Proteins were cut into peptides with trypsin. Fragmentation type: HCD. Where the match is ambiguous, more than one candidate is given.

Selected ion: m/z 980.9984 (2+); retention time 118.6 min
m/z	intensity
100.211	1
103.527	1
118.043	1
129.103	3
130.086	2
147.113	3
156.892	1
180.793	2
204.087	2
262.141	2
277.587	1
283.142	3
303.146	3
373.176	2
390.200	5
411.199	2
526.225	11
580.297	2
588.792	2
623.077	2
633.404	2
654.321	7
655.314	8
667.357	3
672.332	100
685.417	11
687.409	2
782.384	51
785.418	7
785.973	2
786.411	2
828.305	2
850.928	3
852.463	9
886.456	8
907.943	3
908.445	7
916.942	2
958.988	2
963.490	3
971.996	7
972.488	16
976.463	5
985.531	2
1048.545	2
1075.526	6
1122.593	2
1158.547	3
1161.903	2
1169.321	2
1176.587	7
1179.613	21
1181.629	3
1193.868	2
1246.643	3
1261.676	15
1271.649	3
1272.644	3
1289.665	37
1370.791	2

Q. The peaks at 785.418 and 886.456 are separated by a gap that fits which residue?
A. Subtraction gives 101.038, which matches the residue mass of threonine (T) (101.048).

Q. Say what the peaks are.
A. y1-H2O at 129.103 | y1-NH3 at 130.086 | y1 at 147.113 | y2 at 262.141 | internal PGQ at 283.142 | b2-NH3 at 303.146 | y3-NH3 at 373.176 | y3 at 390.200 | internal PGQQ at 411.199 | internal PGQQD at 526.225 | b10 2+ at 588.792 | y6-H2O at 654.321 | y6-NH3 at 655.314 | b5 at 667.357 | y6 at 672.332 | b6 at 782.384 | y7 at 785.418 | b14 2+ at 786.411 | y8 at 886.456 | b16 2+ at 907.943 | b16 2+ iso1 at 908.445 | precursor-H2O 2+ at 971.996 | precursor-NH3 2+ at 972.488 | b8 at 976.463 | y9 at 985.531 | b9 at 1075.526 | y10 at 1122.593 | b10 at 1176.587 | y11 at 1179.613 | a11 at 1261.676 | b11-H2O at 1271.649 | b11-NH3 at 1272.644 | b11 at 1289.665

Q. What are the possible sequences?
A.
1) YRFLSN[Deamidated]GHVTIPGQQDK 99%